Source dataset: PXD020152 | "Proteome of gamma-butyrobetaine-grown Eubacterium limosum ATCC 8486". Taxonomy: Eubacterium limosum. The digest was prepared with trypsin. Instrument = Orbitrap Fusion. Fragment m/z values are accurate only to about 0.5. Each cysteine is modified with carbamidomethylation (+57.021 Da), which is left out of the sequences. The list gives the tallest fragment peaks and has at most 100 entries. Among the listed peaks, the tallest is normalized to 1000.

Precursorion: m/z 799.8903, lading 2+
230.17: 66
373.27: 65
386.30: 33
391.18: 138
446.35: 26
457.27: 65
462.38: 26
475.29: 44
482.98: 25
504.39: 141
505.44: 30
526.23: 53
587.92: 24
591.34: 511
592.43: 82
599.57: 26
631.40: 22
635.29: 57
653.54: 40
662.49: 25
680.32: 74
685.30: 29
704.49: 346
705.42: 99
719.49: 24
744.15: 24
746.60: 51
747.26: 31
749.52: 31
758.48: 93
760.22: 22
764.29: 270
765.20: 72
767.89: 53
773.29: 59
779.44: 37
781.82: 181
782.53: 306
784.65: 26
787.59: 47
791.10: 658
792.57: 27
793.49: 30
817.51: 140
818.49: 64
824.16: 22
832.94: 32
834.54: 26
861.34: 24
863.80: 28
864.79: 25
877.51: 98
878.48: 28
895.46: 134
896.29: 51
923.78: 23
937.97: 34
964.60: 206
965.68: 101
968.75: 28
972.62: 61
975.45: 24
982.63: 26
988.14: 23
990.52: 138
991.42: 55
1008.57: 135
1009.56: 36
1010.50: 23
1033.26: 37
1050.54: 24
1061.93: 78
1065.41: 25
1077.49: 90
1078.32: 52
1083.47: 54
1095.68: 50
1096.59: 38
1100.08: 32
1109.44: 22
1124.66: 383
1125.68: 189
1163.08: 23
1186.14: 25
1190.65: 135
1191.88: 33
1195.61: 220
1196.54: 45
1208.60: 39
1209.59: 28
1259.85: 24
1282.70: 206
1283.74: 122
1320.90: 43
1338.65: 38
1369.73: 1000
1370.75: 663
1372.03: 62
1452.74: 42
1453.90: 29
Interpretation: TQSSACFILSIEDK (0.99)
Chemical formula: C68H111N17O25S
Precursor mass error: +0.2 ppm
Matched intensity: 78%
Cleavages seen: 11 of 13
Observed mass: 1597.766 Da
Order taken from the database: T1-Q2, E12-D13
Peak labels:
| m/z | ion |
|---|---|
| 230.17 | b2 |
| 373.27 | y3-H2O |
| 386.30 | b4-H2O |
| 391.18 | y3 |
| 457.27 | b5-H2O |
| 475.29 | b5 |
| 504.39 | y4 |
| 505.44 | y4 13C |
| 591.34 | y5 |
| 592.43 | y5 13C |
| 635.29 | b6 |
| 704.49 | y6 |
| 705.42 | y6 13C |
| 764.29 | b7-H2O |
| 765.20 | b7-H2O 13C |
| 782.53 | b7 |
| 791.10 | precursor-H2O^2 |
| 817.51 | y7 |
| 818.49 | y7 13C |
| 877.51 | b8-H2O |
| 895.46 | b8 |
| 896.29 | b8 13C |
| 964.60 | y8 |
| 965.68 | y8 13C |
| 990.52 | b9-H2O |
| 1008.57 | b9 |
| 1009.56 | b9 13C |
| 1077.49 | b10-H2O |
| 1078.32 | b10-H2O 13C |
| 1095.68 | b10 |
| 1096.59 | b10 13C |
| 1124.66 | y9 |
| 1125.68 | y9 13C |
| 1190.65 | b11-H2O |
| 1195.61 | y10 |
| 1196.54 | y10 13C |
| 1208.60 | b11 |
| 1209.59 | b11 13C |
| 1282.70 | y11 |
| 1283.74 | y11 13C |
| 1369.73 | y12 |
| 1370.75 | y12 13C |
| 1452.74 | b13 |
| 1453.90 | b13 13C |